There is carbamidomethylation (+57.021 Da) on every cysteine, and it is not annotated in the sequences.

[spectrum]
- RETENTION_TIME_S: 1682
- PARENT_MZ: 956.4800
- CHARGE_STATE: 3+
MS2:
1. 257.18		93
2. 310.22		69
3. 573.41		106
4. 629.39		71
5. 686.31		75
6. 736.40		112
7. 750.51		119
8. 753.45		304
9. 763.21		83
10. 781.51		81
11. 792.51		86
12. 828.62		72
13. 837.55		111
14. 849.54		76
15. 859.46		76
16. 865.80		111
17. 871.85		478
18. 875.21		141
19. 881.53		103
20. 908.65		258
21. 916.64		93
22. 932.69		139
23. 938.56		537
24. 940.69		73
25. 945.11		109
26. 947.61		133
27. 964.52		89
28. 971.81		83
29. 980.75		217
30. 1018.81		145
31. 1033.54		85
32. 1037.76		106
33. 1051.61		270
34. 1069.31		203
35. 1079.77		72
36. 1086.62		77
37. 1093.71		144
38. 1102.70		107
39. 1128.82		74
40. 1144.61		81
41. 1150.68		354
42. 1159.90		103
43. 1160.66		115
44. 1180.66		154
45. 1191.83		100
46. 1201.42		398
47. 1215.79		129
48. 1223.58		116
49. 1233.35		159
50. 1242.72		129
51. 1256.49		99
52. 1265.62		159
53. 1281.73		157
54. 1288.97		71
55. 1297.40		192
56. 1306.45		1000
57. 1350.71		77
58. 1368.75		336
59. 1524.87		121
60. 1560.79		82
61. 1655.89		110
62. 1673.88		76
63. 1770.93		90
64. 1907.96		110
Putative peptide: AGQPLTYTKHDMGVSTEIGKGSGELYK
Confidence: firm, 99%
Monoisotopic mass: 2866.4171 Da | Intensity explained: 55%
Fragment ions: 310.22 y2+ | 753.45 y7+ | 881.53 y8+ | 938.56 y9+ | 1051.61 y10+ | 1180.66 y11+ | 1281.73 y12+ | 1368.75 y13+ | 1524.87 y15+ | 763.21 y15++ | 1655.89 y16+ | 828.62 y16++ | 1770.93 y17+ | 1907.96 y18+ | 1018.81 y19++ | 1069.31 y20++ | 1150.68 y21++ | 1201.42 y22++ | 1306.45 y24++ | 257.18 b3+ | 750.51 b14++ | 1086.62 b21++ | 1223.58 b24++ | 736.40 y7-NH3+ | 1033.54 y10-H2O+ | 1350.71 y13-H2O+ | 1297.40 y24-H2O++

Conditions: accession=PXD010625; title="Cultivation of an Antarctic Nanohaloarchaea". The sample: run type: fraction series; organism: Candidatus Nanohaloarchaeum antarcticus with Halorubrum lacusprofundi (enrichment co-culture); material: cells (whole cell protein extract); extract: SDS-PAGE gel slice, in-gel trypsin digest; fraction: gel slice below 52 kDa. Digest: trypsin. Tandem mass spectra were obtained on Orbitrap Fusion Lumos. Fragment m/z values are accurate only to about 0.5.